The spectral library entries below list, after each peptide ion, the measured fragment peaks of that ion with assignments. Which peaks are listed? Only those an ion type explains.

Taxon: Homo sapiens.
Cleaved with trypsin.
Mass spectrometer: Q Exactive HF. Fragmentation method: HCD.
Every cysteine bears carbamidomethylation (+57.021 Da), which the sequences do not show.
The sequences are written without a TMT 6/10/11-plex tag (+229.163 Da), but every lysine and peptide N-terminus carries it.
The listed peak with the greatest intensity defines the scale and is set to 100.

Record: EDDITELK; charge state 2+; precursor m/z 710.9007
230.170; 100 <intact tag>,
331.217; 13 <a1>,
376.275; 32 <y1>,
474.240; 17 <b2>,
489.360; 16 <y2>,
589.267; 57 <b3>,
702.350; 10 <b4>,
832.534; 11 <y5>,
932.441; 20 <b6>
Estimated confidence: 0.95

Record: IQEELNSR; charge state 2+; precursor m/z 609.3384
112.087; 17 <Imm-R-NH3>,
158.092; 27 <y1-NH3>,
175.119; 51 <y1>,
230.170; 100 <intact tag>,
245.124; 10 <y2-NH3>,
258.109; 10 <int QE>,
262.151; 10 <y2>,
315.259; 21 <a1>,
343.254; 28 <b1>,
359.167; 9 <y3-NH3>,
387.151; 10 <int QEE>,
471.312; 20 <b2>,
489.278; 21 <y4>,
572.360; 11 <a3>,
600.355; 30 <b3>,
618.320; 15 <y5>,
701.403; 15 <a4>,
729.398; 53 <b4>,
842.483; 12 <b5>,
875.421; 14 <y7>
Estimated confidence: 0.99

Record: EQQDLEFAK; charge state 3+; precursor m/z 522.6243
120.081; 65 <Imm-F>,
230.170; 30 <intact tag>,
244.093; 3 <int QD>,
331.217; 6 <a1>,
359.212; 22 <b1>,
376.275; 44 <y1>,
447.312; 60 <y2>,
459.276; 5 <a2>,
469.261; 4 <b2-H2O>,
487.271; 28 <b2>,
587.335; 6 <a3>,
594.381; 31 <y3>,
615.330; 13 <b3>,
705.414; 6 <y4-H2O>,
713.330; 7 <b4-NH3>,
723.423; 10 <y4>,
730.356; 100 <b4>,
815.445; 4 <a5>,
843.441; 12 <b5>,
944.489; 4 <a6>,
972.484; 10 <b6>
Estimated confidence: 0.99

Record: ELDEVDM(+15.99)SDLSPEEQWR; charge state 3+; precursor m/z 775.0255
158.092; 9 <y1-NH3>,
159.092; 8 <Imm-W>,
175.119; 27 <y1>,
199.108; 9 <int PE-CO>,
201.123; 8 <int LS>,
215.102; 8 <int VD>,
227.102; 15 <int PE>,
230.170; 21 <intact tag>,
263.069; 21 <int DM(+15.99)>,
344.171; 7 <y2-NH3>,
356.145; 9 <int PEE>,
359.212; 21 <b1>,
361.198; 9 <y2>,
422.701; 7 <y6^2>,
472.296; 12 <b2>,
484.204; 8 <int PEEQ>,
489.257; 16 <y3>,
587.323; 77 <b3>,
618.299; 27 <y4>,
688.371; 16 <a4>,
716.366; 100 <b4>,
747.341; 19 <y5>,
787.439; 12 <a5>,
815.434; 32 <b5>,
844.394; 67 <y6>,
930.461; 61 <b6>,
931.426; 37 <y7>,
1044.509; 17 <y8>,
1215.555; 8 <b9-CH4SO>
Estimated confidence: 0.99